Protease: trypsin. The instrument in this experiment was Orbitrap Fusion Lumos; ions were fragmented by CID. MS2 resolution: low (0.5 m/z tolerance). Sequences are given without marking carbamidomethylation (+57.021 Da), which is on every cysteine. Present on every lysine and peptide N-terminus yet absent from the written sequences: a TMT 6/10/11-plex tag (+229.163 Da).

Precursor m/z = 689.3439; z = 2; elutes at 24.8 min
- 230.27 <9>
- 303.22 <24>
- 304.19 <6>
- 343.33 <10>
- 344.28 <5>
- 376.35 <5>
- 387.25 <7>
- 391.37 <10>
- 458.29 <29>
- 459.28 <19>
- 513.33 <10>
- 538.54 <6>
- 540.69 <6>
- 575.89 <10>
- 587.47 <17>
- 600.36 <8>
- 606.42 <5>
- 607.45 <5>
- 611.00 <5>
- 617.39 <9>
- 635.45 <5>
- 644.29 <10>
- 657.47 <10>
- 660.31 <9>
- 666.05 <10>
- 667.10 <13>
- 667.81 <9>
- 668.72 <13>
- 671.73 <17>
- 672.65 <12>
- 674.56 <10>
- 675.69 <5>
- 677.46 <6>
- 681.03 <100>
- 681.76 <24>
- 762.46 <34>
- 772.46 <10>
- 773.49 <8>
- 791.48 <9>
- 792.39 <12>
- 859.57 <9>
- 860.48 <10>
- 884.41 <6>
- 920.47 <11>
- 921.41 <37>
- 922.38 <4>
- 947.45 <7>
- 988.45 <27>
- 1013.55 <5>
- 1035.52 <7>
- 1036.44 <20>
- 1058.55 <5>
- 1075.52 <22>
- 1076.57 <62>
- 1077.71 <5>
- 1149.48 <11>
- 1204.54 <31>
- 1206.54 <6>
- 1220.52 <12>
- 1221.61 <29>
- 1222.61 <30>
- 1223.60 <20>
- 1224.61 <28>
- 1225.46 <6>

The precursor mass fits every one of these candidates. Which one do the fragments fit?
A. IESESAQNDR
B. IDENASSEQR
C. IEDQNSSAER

The answer is B, IDENASSEQR.

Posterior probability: 0.99
Assigned peaks: 303.22 is y2+, 606.42 is y5+, 677.46 is y6+, 791.48 is y7+, 920.47 is y8+, 1035.52 is y9+, 343.33 is b1+, 458.29 is b2+, 587.47 is b3+, 772.46 is b5+, 859.57 is b6+, 1075.52 is b8+, 660.31 is y6-NH3+, 387.25 is y7-H2O++, 1058.55 is b8-NH3+